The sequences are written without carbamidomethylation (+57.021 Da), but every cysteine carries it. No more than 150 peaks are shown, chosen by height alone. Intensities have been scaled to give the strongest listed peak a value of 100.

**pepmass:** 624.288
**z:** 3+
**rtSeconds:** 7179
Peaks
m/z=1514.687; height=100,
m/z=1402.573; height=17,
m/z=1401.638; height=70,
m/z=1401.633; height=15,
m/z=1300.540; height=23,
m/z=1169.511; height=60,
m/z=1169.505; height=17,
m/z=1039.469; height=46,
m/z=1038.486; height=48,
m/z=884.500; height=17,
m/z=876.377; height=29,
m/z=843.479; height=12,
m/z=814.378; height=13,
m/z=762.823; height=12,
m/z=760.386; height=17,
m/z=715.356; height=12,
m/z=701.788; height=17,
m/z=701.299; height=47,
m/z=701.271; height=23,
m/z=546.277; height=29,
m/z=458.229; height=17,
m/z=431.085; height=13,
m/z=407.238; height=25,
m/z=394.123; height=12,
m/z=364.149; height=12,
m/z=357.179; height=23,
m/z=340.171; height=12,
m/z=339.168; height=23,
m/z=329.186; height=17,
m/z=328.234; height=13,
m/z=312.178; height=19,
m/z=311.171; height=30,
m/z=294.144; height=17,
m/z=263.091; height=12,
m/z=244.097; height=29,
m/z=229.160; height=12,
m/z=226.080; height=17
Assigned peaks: 226.080 (b2-H2O); 244.097 (b2); 329.186 (a3); 339.168 (b3-H2O); 340.171 (b3-H2O 13C); 357.179 (b3); 394.123 (internal-YDD); 546.277 (y4); 701.299 (y11++); 760.386 (y6); 814.378 (y13++); 1169.505 (y9); 1300.540 (y10); 1514.687 (y12)
Proposed sequence: ENIITMMYDDVAYHR (99%)
PTMs: none; Elemental formula: C81H123N21O26S2; Matched intensity: 41%; Backbone bonds with an ion: 7 of 14; Residues whose order the peaks leave open: E1-N2, M7-D9, D10-V11, A12-R15

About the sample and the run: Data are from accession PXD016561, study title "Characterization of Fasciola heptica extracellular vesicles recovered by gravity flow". Sample species: Fasciola hepatica. Recorded for this sample: material: extracellular vesicles from excretory-secretory products; time: adult stage, 5 h culture; extract: gravity flow dialysis isolation. The protease here was trypsin.